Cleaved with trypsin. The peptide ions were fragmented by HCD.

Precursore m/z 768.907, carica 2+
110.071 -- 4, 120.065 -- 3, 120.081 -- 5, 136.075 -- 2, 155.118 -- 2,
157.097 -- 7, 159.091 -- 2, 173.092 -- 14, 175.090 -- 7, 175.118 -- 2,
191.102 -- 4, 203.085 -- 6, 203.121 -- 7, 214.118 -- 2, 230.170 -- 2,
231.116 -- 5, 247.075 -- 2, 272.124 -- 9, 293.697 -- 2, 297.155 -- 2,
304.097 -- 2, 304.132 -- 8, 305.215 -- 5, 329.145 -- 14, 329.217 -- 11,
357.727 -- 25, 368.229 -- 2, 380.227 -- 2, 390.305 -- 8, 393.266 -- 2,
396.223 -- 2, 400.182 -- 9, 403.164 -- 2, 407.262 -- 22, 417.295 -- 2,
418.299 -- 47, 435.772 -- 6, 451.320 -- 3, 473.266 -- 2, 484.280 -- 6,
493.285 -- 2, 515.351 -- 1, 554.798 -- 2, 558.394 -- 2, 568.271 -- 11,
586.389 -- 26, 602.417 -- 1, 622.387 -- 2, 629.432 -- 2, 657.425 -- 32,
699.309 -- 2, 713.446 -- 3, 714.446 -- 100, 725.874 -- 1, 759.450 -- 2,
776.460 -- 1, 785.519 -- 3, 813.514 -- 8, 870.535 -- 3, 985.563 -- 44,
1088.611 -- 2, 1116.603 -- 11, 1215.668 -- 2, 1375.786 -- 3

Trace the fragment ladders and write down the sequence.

Precursor m/z 768.907 at 2+ works out to 1535.799 Da neutral mass.

Stepping through the b ions from the N-terminus, beginning from a proton (1.007):
b1 418.299: +417.292 = L/I with the terminal +304.21
b2 515.351: +97.052 = P
b3 586.389: +71.038 = A
b4 657.425: +71.036 = A
b5 714.446: +57.021 = G
b6 813.514: +99.068 = V
b7 870.535: +57.021 = G
b8 985.563: +115.028 = D
b9 1116.603: +131.040 = M
b10 1215.668: +99.065 = V
The last b ion falls 303.13 short of MH+ minus water, which corresponds to possibly M(+15.99) + R

Putting the steps together: (tmtpro)-LPAAGVGDMV<303.13>. This is not a full sequence. L = Leu or Ile.

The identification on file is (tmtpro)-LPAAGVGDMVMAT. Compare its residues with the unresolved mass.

MAT accounts for the 303.13 gap (calc. 303.125).
Whole peptide: calculated 1535.801 Da, measured 1535.799.

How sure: confident
Annotated peaks:
y1 +T: 120.065
y2 +A: 191.102
b1 +(tmtpro)-L: 418.299
b2 +P: 515.351
b3 +A: 586.389
b4 +A: 657.425
b5 +G: 714.446
b6 +V: 813.514
b7 +G: 870.535
b8 +D: 985.563
b9 +M: 1116.603
b10 +V: 1215.668
y2-H2O: 173.092
y3-H2O: 304.132
a1: 390.305
a3: 558.394
a4: 629.432
a6: 785.519
a9: 1088.611
internal GV: 157.097
internal MA-CO: 175.090
internal MA: 203.085
internal MV-CO: 203.121
internal GVG: 214.118
internal MV: 231.116
internal DM: 247.075
internal VGD: 272.124
internal PAAG: 297.155
internal GDM: 304.097
internal GVGD: 329.145
internal PAAGV: 396.223
internal VGDM: 403.164
tag ion: 305.215